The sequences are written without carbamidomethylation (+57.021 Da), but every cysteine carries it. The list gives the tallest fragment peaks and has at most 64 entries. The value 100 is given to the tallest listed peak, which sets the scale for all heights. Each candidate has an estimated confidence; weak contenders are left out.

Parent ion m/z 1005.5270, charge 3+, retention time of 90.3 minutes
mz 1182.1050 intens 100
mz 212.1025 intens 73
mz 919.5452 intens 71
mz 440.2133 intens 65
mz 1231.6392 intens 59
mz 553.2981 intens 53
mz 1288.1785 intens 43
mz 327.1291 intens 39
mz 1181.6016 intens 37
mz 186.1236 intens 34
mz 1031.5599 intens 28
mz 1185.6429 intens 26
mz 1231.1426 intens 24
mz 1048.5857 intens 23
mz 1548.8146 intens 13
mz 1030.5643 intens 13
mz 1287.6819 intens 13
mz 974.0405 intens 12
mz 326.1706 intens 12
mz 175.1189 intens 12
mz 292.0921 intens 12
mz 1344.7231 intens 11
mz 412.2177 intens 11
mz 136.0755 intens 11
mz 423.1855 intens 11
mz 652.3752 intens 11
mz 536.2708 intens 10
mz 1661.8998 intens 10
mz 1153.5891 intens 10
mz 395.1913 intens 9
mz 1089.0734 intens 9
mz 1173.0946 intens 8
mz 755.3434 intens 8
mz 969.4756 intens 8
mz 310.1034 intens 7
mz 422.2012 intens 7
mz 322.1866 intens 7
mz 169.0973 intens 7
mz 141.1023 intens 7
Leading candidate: NPDILVGEN[Deamidated]DLTALSYLHEPAVLHNLR, probability 0.75; or NPDILVGENDLTALSYLHEPAVLHNLR isolated at M+1, probability 0.10
Deamidation and a 13C precursor both add about 1 Da.
What each peak is (best match): 136.0755 [imm. Y] | 141.1023 [internal PA-CO] | 169.0973 [internal PA] | 175.1189 [y(1)] | 212.1025 [b(2)] | 310.1034 [b(3)-NH3] | 326.1706 [internal PDI] | 327.1291 [b(3)] | 412.2177 [a(4)] | 422.2012 [b(4)-H2O] | 423.1855 [b(4)-NH3] | 440.2133 [b(4)] | 536.2708 [b(5)-NH3] | 553.2981 [b(5)] | 652.3752 [b(6)] | 919.5452 [y(8)] | 974.0405 [y(17)++] | 1030.5643 [y(9)-H2O] | 1031.5599 [y(18)++] | 1048.5857 [y(9)] | 1089.0734 [y(19)++] | 1153.5891 [y(20)++] | 1173.0946 [b(22)-H2O++] | 1182.1050 [b(22)++] | 1185.6429 [y(10)] | 1231.6392 [y(22)++] | 1288.1785 [y(23)++] | 1344.7231 [y(24)++] | 1548.8146 [y(13)] | 1661.8998 [y(14)]

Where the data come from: In terms of species, the sample is from Mus musculus. Conditions of this sample: material: brain lysate; extract: RNA pulldown eluate (biotin elution). Peptides were produced with trypsin as the protease. Source instrument: Q Exactive HF.